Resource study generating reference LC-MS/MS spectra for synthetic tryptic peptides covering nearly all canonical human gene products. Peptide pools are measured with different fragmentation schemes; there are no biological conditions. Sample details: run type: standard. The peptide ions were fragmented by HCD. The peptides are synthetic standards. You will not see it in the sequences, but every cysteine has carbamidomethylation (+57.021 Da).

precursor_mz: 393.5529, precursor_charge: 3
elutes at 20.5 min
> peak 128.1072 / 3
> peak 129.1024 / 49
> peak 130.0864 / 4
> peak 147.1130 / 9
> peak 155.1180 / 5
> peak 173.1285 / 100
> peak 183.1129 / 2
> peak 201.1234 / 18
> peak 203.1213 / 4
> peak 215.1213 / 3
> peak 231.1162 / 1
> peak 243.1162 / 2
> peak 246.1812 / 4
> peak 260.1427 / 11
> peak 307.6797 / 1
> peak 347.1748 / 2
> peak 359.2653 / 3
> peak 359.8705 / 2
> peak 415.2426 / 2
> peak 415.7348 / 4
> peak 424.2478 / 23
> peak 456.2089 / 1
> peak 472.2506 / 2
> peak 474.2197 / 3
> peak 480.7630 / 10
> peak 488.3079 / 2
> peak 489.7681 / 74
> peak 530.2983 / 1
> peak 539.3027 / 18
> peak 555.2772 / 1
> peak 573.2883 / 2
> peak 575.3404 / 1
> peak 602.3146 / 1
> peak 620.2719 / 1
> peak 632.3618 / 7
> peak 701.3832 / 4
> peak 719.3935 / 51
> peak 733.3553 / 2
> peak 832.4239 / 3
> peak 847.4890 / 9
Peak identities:
| m/z | ion |
|---|---|
| 129.1024 | y1-H2O |
| 130.0864 | y1-NH3 |
| 147.1130 | y1 |
| 173.1285 | a2 |
| 183.1129 | b2-H2O |
| 201.1234 | b2 |
| 203.1213 | int. VM-CO |
| 231.1162 | int. VM |
| 246.1812 | y2 |
| 260.1427 | int. MK |
| 307.6797 | y6-H2O²⁺ |
| 347.1748 | int. MKS |
| 359.2653 | y3 |
| 359.8705 | y10³⁺ |
| 415.2426 | y8-H2O²⁺ |
| 415.7348 | y8-NH3²⁺ |
| 424.2478 | y8²⁺ |
| 480.7630 | y9-H2O²⁺ |
| 488.3079 | y4 |
| 489.7681 | y9²⁺ |
| 530.2983 | y10-H2O²⁺ |
| 539.3027 | y10²⁺ |
| 575.3404 | y5 |
| 632.3618 | y6 |
| 701.3832 | y7-H2O |
| 719.3935 | y7 |
| 847.4890 | y8 |
Sequence: TVMKSGSELVK
Assignment confidence: 0.99
Other candidates: -
PTMs: none; Molecular formula: C50H91N13O17S; Calculated monoisotopic mass: 1177.6377 Da; Error: -0.7 ppm; Intensity explained: 93%; Neutral mass: 1177.637 Da; Order not shown by the fragments: none